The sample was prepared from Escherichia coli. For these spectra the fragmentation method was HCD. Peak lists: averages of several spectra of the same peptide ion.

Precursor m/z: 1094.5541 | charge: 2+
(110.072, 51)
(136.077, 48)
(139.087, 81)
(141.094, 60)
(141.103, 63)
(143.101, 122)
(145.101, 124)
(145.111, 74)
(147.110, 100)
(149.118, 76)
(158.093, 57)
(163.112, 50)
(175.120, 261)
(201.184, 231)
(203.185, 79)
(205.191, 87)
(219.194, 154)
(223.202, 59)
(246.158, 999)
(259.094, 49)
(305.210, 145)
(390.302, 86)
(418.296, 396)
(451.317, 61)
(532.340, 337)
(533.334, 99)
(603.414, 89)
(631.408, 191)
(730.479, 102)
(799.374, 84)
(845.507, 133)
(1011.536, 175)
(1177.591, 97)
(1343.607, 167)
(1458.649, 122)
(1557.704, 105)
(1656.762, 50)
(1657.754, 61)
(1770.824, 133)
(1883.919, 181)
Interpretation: [iTRAQ8plex]-LNVVDC[Carbamidomethyl]GDLVYAFGDAR (confidence 99%)
Modified residues: an iTRAQ 8-plex tag on the N-terminus and carbamidomethylation on C6
Organism: Escherichia coli
Interpreted peaks:
(110.072, 51) [?]
(136.077, 48) [imm Y]
(139.087, 81) [?]
(141.094, 60) [?]
(141.103, 63) [?]
(143.101, 122) [?]
(145.101, 124) [?]
(145.111, 74) [?]
(147.110, 100) [?]
(149.118, 76) [?]
(158.093, 57) [y_1-17]
(163.112, 50) [?]
(175.120, 261) [y_1]
(201.184, 231) [?]
(203.185, 79) [?]
(205.191, 87) [?]
(219.194, 154) [?]
(223.202, 59) [?]
(246.158, 999) [y_2]
(259.094, 49) [?]
(305.210, 145) [cleaved tag]
(390.302, 86) [a_1]
(418.296, 396) [b_1]
(451.317, 61) [?]
(532.340, 337) [b_2]
(533.334, 99) [b_2 isotope]
(603.414, 89) [a_3]
(631.408, 191) [b_3]
(730.479, 102) [b_4]
(799.374, 84) [y_7]
(845.507, 133) [b_5]
(1011.536, 175) [y_9]
(1177.591, 97) [b_8]
(1343.607, 167) [y_12]
(1458.649, 122) [y_13]
(1557.704, 105) [y_14]
(1656.762, 50) [y_15]
(1657.754, 61) [y_15 isotope]
(1770.824, 133) [y_16]
(1883.919, 181) [?]